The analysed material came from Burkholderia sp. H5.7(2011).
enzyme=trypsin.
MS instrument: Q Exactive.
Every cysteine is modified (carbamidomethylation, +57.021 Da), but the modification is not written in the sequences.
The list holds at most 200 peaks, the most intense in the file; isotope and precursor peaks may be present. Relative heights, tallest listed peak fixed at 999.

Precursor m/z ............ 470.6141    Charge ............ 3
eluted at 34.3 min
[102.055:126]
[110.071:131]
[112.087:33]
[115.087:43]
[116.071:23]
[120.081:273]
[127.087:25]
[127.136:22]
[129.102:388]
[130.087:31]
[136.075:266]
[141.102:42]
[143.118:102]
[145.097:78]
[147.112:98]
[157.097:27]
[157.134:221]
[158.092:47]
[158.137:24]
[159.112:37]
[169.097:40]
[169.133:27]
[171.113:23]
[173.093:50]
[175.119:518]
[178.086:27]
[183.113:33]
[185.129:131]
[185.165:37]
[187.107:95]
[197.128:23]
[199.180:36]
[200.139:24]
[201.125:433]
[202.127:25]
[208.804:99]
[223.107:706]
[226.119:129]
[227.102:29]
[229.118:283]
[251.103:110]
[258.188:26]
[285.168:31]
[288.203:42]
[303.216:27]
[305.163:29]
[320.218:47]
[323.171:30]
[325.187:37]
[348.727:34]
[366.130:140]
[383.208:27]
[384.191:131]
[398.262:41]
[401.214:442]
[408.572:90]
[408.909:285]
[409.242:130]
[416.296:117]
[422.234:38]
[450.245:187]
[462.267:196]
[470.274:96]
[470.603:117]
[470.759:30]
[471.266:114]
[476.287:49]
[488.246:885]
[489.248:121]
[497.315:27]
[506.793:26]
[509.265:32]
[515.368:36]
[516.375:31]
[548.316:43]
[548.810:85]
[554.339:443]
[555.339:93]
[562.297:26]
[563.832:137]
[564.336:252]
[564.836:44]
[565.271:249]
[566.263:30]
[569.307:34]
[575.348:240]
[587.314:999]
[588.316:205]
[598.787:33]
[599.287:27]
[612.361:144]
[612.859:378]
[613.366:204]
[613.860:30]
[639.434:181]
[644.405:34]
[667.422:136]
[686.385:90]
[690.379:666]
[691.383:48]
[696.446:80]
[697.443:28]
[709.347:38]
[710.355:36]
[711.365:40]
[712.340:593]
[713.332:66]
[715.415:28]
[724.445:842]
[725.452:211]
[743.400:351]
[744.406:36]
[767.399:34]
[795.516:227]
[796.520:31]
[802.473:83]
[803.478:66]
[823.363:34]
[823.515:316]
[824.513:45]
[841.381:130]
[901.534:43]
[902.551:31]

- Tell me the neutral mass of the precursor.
  The m/z less the proton mass (1.00728), all multiplied by 3, is 1408.820 Da.

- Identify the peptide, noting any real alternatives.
  1. QRLVGIGVVSPER: 99%

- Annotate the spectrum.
  102.055,immonium E
112.087,immonium R-NH3
158.092,y1-NH3+
175.119,y1+
285.168,b2+
383.208,y3-H2O+
384.191,y3-NH3+
401.214,y3+
488.246,y4+
489.248,y4+ isotope
497.315,b4+
506.793,y10++
554.339,b5+
555.339,b5+ isotope
569.307,y5-H2O+
587.314,y5+
588.316,y5+ isotope
639.434,a6+
667.422,b6+
686.385,y6+
696.446,a7+
724.445,b7+
725.452,b7+ isotope
743.400,y7+
744.406,y7+ isotope
795.516,a8+
796.520,a8+ isotope
823.515,b8+
824.513,b8+ isotope
Another precursor seems to contribute: LAPPQVSAEVLRK/3 at m/z 469.95, with y1+ 147.112, b2+ 185.129, y2+ 303.216, y3+ 416.296, y4+ 515.368, y5+ 644.405, y7+ 802.473